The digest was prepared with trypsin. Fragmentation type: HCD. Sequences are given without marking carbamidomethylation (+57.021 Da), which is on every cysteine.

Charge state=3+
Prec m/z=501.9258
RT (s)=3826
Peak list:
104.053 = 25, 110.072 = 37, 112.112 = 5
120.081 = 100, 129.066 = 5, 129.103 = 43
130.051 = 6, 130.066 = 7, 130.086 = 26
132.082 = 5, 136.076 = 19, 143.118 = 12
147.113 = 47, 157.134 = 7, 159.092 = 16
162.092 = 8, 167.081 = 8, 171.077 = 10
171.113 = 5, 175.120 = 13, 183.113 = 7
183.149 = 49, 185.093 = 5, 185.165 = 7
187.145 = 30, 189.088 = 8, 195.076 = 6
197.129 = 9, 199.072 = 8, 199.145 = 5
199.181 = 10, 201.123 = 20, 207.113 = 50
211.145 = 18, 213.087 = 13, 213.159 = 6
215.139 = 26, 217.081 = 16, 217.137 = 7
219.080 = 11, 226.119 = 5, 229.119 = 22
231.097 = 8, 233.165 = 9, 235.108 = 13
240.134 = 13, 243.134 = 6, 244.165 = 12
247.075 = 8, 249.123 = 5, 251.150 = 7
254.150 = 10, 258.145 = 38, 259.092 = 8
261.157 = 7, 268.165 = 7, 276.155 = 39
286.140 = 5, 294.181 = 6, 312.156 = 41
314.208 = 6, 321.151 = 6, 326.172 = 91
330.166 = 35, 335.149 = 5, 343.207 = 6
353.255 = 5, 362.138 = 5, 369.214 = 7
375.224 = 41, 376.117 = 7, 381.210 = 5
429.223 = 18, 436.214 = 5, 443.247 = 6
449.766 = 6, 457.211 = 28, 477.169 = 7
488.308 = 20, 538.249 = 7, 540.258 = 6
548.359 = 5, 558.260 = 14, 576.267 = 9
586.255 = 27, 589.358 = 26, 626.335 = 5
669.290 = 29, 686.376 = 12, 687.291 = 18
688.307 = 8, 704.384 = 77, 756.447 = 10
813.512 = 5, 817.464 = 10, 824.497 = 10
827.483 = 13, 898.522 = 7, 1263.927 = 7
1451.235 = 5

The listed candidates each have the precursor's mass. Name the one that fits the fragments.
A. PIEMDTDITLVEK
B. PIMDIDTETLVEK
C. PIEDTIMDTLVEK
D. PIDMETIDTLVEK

D (PIDMETIDTLVEK).

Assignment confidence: 99%
Fragment annotation: [(104.053, "imm M"), (129.103, "y1-H2O"), (130.066, "y2-NH3^2"), (130.086, "y1-NH3"), (147.113, "y1"), (183.149, "a2"), (211.145, "b2"), (258.145, "y2-H2O"), (276.155, "y2"), (312.156, "TID-H2O internal"), (314.208, "TLV internal"), (326.172, "b3"), (330.166, "TID internal"), (362.138, "MET internal"), (375.224, "y3"), (376.117, "DME internal"), (443.247, "IDTL internal"), (457.211, "b4"), (477.169, "DMET internal"), (488.308, "y4"), (558.260, "a5"), (586.255, "b5"), (589.358, "y5"), (669.290, "b6-H2O"), (686.376, "y6-H2O"), (704.384, "y6"), (817.464, "y7")]